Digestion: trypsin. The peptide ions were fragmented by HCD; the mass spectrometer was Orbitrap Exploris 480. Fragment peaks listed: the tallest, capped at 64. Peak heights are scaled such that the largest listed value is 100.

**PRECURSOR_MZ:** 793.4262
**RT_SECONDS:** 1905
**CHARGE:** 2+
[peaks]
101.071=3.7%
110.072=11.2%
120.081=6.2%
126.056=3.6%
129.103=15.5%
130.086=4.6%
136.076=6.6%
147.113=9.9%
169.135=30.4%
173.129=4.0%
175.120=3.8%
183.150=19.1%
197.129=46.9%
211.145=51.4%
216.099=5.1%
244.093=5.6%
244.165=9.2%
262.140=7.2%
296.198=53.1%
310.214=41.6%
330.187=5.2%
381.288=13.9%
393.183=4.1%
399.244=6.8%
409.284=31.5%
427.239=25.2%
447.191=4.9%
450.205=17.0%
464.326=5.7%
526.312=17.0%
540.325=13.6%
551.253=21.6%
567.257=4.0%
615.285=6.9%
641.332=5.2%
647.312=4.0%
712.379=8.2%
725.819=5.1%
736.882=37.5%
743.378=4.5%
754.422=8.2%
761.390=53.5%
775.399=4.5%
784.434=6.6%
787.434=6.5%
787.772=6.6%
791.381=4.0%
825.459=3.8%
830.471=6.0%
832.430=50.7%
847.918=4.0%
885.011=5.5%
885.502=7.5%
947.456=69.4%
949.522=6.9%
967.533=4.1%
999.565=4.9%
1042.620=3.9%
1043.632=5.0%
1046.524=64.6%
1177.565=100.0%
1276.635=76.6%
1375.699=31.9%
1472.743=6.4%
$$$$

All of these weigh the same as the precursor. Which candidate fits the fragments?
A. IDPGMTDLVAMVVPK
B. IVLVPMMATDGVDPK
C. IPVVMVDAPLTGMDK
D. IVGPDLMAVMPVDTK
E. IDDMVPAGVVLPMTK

Which one? C, IPVVMVDAPLTGMDK. Number of matched b and y ions: 5 for A, 5 for B, 19 for C, 3 for D and 3 for E.

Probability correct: 0.99
Interpreted peaks:
129.103: y1-H2O
130.086: y1-NH3
147.113: y1
169.135: PV-CO internal
183.150: a2
197.129: PV internal
211.145: b2
262.140: y2
296.198: PVV internal
310.214: b3
330.187: VVM internal
381.288: a4
393.183: y3
409.284: b4
427.239: PVVM internal
450.205: y4
526.312: PVVMV internal
540.325: b5
551.253: y5
615.285: PLTGMD internal
641.332: PVVMVD internal
647.312: y6-NH3
736.882: y14^2+
743.378: y7-H2O
754.422: b7
761.390: y7
825.459: b8
832.430: y8
947.456: y9
1046.524: y10
1177.565: y11
1276.635: y12
1375.699: y13